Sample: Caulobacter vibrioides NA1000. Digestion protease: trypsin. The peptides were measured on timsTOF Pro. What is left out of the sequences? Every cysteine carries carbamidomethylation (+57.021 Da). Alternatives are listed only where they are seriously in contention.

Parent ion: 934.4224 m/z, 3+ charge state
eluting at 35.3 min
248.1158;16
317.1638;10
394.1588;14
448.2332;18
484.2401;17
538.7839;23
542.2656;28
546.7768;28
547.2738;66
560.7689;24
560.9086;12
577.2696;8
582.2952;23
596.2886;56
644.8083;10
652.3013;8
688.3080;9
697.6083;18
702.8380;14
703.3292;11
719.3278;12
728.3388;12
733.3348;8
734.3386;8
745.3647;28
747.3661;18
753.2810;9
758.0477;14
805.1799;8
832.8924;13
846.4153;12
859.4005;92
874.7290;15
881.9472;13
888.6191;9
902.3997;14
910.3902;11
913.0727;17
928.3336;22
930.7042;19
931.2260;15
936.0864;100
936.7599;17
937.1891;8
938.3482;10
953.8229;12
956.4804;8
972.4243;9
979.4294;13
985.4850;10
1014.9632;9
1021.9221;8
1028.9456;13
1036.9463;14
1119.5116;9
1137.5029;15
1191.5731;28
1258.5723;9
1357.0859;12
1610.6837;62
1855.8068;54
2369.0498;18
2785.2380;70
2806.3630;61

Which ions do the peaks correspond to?
448.2332 -> y4; 577.2696 -> y5; 745.3647 -> y7; 859.4005 -> y8; 1137.5029 -> y10; 1610.6837 -> y15; 2369.0498 -> y21; 1258.5723 -> y22²⁺; 733.3348 -> b6; 846.4153 -> b7; 560.7689 -> b9²⁺; 1191.5731 -> b10; 596.2886 -> b10²⁺; 644.8083 -> b11²⁺; 832.8924 -> b15²⁺; 1028.9456 -> b18²⁺; 728.3388 -> y7-NH3

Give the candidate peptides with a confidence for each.
- VGEFHYLHHAPDGGFYDNPAEMAAR (prob. 99%)

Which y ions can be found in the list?
y4, y5, y7, y8, y10, y15, y21 and y22.

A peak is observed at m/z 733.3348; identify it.
The peak at m/z 733.3348 belongs to b6, i.e. the first 6 residues (VGEFHY), charge 1+.